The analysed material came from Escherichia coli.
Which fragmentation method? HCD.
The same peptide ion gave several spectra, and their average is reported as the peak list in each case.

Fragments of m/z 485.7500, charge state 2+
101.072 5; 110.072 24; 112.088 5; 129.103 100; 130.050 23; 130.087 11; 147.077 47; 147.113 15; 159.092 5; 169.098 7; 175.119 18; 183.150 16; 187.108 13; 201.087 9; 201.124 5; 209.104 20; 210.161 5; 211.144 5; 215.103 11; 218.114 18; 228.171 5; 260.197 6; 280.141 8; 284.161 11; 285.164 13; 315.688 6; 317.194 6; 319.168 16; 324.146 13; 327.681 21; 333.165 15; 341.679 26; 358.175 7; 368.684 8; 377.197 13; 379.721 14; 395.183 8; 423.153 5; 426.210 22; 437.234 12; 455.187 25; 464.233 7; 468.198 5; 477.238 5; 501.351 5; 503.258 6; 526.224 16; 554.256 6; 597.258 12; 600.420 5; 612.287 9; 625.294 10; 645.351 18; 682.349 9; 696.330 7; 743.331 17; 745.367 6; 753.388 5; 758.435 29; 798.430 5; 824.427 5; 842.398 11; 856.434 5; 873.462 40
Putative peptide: KVMWHAAQ (secure)
Elemental formula: C44H67N13O10S; Theoretical neutral mass: 969.4855 Da; Matched intensity: 41%; Cleavages seen: 7 of 7; Protein match: Glutathione reductase (gor, P06715); Position in protein: 51-58
Fragment assignments: 147.077 (y1); 341.679 (b5^2+); 455.187 (internal MWH); 110.072 (Imm-H); 130.050 (y1-NH3); 426.210 (y4); 218.114 (y2); 743.331 (y6); 526.224 (internal MWHA); 333.165 (b5-NH3^2+); 377.197 (b6^2+); 842.398 (y7); 682.349 (b5); 201.087 (y2-NH3); 612.287 (y5); 368.684 (b6-NH3^2+); 280.141 (internal HAA); 395.183 (internal WHA); 554.256 (internal VMWH); 211.144 (b2-NH3); 824.427 (b7); 228.171 (b2); 753.388 (b6); 101.072 (Imm-Q); 210.161 (b2-H2O); 477.238 (precursor-NH3^2+); 159.092 (Imm-W)